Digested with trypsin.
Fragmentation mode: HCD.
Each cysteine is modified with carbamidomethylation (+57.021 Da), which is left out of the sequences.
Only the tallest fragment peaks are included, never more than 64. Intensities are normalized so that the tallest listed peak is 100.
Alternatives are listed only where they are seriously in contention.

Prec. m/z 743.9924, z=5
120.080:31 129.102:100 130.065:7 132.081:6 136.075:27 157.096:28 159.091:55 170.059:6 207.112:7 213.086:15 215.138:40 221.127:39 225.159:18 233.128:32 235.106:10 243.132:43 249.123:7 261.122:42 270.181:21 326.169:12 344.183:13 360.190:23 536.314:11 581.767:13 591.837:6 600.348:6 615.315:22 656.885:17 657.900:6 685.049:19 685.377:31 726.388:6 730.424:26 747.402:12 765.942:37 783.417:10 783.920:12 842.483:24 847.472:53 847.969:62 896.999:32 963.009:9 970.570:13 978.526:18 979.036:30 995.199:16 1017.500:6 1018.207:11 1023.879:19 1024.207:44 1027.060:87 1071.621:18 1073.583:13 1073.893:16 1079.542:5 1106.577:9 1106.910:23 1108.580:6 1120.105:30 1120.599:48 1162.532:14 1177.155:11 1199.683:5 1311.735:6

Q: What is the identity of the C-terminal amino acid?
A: Lysine (K).

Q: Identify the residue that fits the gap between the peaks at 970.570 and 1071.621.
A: A residue mass of 101.048, that of threonine (T), matches the observed gap of 101.051.

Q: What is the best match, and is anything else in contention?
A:
  GVLETFSGTETNKIWPYVYAFLQTKVPQRSQK (99%)

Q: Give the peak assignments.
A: 120.080 -> imm F | 129.102 -> a2 | 136.075 -> imm Y | 157.096 -> b2 | 159.091 -> imm W | 207.112 -> FS-CO internal | 215.138 -> LE-CO internal | 221.127 -> TF-CO internal | 233.128 -> PY-CO internal | 235.106 -> FS internal | 243.132 -> LE internal | 249.123 -> TF internal | 261.122 -> PY internal | 270.181 -> b3 | 326.169 -> LET-H2O internal | 344.183 -> LET internal | 360.190 -> PYV internal | 536.314 -> y9++ | 591.837 -> y10-NH3++ | 600.348 -> y10++ | 656.885 -> y11++ | 685.049 -> y17+++ | 685.377 -> y17+++ M+1 | 726.388 -> y6-NH3 | 730.424 -> y12++ | 765.942 -> y13++ | 842.483 -> y7 | 847.472 -> y14++ | 847.969 -> y14++ M+1 | 896.999 -> y15++ | 970.570 -> y8 | 978.526 -> y16++ | 979.036 -> y16++ M+1 | 1023.879 -> y26+++ | 1024.207 -> b27+++ | 1027.060 -> y17++ | 1071.621 -> y9 | 1106.577 -> y28+++ | 1106.910 -> y28+++ M+1 | 1120.105 -> y18++ | 1120.599 -> y18++ M+1 | 1199.683 -> y10

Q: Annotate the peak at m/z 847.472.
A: mz=847.472; ion=y14++; description=the last 14 residues (YAFLQTKVPQRSQK), charge 2+

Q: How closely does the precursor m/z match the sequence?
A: Calculated m/z: 743.9955; error: -4.1 ppm.